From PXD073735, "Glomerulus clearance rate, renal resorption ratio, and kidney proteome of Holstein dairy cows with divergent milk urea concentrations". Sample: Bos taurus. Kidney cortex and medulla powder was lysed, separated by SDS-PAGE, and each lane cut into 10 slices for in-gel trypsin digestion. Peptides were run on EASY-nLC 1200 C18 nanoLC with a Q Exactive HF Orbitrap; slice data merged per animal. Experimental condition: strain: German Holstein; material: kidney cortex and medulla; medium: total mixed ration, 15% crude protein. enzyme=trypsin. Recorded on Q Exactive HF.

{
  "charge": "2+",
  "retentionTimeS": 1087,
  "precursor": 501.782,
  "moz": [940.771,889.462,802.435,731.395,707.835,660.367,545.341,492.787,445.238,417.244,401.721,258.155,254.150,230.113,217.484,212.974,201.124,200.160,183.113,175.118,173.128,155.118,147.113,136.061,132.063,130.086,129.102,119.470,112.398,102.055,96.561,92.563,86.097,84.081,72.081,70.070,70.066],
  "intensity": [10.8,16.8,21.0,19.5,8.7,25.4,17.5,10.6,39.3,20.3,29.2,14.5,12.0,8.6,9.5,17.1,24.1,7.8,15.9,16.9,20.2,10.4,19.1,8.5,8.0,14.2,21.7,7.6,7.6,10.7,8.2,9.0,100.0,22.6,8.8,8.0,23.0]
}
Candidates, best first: {"LSAADKGNVK": 0.99}
Calculated mass: 1001.5506 Da | Intensity explained: 70%
Interpreted peaks: 72.08 Imm-V, 84.08 Imm-K-NH3, 86.10 Imm-L/I, 129.10 y1-H2O+, 130.09 y1-NH3+, 147.11 y1+, 173.13 a2+, 183.11 b2-H2O+, 201.12 b2+, 230.11 internal SAA, 254.15 b3-H2O+, 401.72 y8++, 417.24 y4+, 445.24 y9++, 545.34 y5+, 660.37 y6+, 731.40 y7+, 802.44 y8+, 889.46 y9+